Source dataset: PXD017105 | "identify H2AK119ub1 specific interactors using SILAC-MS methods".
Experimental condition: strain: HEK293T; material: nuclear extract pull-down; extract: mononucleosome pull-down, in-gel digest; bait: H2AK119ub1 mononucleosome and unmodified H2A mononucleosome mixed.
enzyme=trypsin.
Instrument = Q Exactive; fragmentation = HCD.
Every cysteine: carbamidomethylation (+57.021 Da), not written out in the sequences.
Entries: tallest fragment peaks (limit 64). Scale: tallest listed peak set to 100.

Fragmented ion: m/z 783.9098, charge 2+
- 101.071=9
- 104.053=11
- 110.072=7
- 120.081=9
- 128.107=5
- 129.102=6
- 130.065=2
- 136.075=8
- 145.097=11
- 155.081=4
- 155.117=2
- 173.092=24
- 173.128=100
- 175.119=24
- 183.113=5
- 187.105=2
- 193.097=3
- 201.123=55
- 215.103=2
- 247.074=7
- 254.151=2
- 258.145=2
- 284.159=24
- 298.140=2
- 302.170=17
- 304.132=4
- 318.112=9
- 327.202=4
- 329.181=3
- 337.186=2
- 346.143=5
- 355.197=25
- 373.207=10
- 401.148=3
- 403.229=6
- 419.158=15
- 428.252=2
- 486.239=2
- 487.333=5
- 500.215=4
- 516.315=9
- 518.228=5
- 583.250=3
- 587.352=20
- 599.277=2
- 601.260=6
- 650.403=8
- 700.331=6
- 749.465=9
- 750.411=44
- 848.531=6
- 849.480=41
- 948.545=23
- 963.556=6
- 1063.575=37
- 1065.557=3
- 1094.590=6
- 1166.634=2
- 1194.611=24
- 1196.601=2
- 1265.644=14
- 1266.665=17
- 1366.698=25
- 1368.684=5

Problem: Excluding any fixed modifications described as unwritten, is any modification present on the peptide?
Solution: Yes - succinylation on K12.

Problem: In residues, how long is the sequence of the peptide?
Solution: It has 13 residues.

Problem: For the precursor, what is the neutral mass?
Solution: Subtract 1.00728 from the m/z and multiply the result by 2: 1565.805 Da.

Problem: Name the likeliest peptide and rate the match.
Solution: TVTAMDVVYALK(+100.02)R
P(correct): 0.90
Could also be: nothing close

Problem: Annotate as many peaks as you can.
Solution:
- 175.119: y1
- 403.229: y2
- 516.315: y3
- 587.352: y4
- 750.411: y5
- 849.480: y6
- 948.545: y7
- 1063.575: y8
- 1194.611: y9
- 1265.644: y10
- 1366.698: y11
- 201.123: b2
- 302.170: b3
- 373.207: b4
- 183.113: b2-18
- 284.159: b3-18
- 355.197: b4-18
- 486.239: b5-18
- 601.260: b6-18
- 700.331: b7-18
- 173.128: a2
- 145.097: internal TA-28
- 155.081: internal TA-18
- 173.092: internal TA
- 187.105: internal DV-28
- 215.103: internal DV
- 247.074: internal MD
- 304.132: internal TAM
- 318.112: internal AMD
- 346.143: internal MDV
- 419.158: internal TAMD
- 104.053: imm M
- 136.075: imm Y

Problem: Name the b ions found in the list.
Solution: b2, b3 and b4.

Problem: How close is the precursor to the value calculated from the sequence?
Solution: The theoretical m/z is 783.9134, which gives an error of -4.6 ppm.

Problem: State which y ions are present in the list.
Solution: y1, y2, y3, y4, y5, y6, y7, y8, y9, y10 and y11.

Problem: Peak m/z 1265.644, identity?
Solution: m/z 1265.644 is identified as y10, representing the last 10 residues (AMDVVYALKR), charge 1+.